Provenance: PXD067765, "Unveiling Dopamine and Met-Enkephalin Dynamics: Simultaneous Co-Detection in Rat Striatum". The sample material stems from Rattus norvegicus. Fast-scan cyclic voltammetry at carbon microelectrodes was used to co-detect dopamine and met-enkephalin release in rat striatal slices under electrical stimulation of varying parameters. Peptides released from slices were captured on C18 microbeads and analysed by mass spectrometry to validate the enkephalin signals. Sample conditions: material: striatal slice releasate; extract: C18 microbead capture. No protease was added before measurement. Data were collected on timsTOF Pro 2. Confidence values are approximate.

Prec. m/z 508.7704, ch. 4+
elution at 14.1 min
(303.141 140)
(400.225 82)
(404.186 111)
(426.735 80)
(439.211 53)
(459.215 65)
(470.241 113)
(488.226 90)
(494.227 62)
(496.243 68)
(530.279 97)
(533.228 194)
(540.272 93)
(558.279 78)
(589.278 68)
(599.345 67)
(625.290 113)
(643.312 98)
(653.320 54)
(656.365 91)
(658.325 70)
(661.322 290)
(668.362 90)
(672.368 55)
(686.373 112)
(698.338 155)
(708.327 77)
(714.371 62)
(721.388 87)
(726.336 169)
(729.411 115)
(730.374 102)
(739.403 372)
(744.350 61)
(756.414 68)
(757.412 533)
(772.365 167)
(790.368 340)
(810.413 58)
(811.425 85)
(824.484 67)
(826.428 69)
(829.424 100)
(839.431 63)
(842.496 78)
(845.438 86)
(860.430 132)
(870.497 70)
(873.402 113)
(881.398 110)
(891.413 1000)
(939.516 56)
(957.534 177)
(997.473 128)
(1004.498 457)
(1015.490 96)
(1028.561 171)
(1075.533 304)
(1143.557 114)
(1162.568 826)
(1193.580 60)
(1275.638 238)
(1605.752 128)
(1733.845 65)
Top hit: AKVKGDGTISAITEKETHF 0.99
Calculated mass: 2031.0637 Da
Precursor error: -5.5 ppm
Share of listed intensity explained: 67%
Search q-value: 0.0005
Protein match: Sodium- and chloride-dependent GABA transporter 3 (Slc6a11, P31647)
Location: 609-627
Residues whose order the peaks leave open: A1-V3, G5-D6, H18-F19
Annotation:
(303.141 140) y2
(400.225 82) none
(404.186 111) y3
(426.735 80) none
(439.211 53) none
(459.215 65) none
(470.241 113) none
(488.226 90) internal-TEKE
(494.227 62) none
(496.243 68) internal-KETH
(530.279 97) none
(533.228 194) y4
(540.272 93) none
(558.279 78) none
(589.278 68) none
(599.345 67) b6
(625.290 113) none
(643.312 98) y5-H2O
(653.320 54) none
(656.365 91) b7
(658.325 70) none
(661.322 290) y5
(668.362 90) none
(672.368 55) none
(686.373 112) b14^2
(698.338 155) none
(708.327 77) none
(714.371 62) none
(721.388 87) none
(726.336 169) none
(729.411 115) a8
(730.374 102) none
(739.403 372) b8-H2O
(744.350 61) none
(756.414 68) none
(757.412 533) b8
(772.365 167) y6-H2O
(790.368 340) y6
(810.413 58) none
(811.425 85) none
(824.484 67) none
(826.428 69) none
(829.424 100) none
(839.431 63) none
(842.496 78) a9
(845.438 86) none
(860.430 132) none
(870.497 70) b9
(873.402 113) y7-H2O
(881.398 110) none
(891.413 1000) y7
(939.516 56) b10-H2O
(957.534 177) b10
(997.473 128) none
(1004.498 457) y8
(1015.490 96) none
(1028.561 171) b11
(1075.533 304) y9
(1143.557 114) none
(1162.568 826) y10
(1193.580 60) none
(1275.638 238) y11
(1605.752 128) y15
(1733.845 65) y16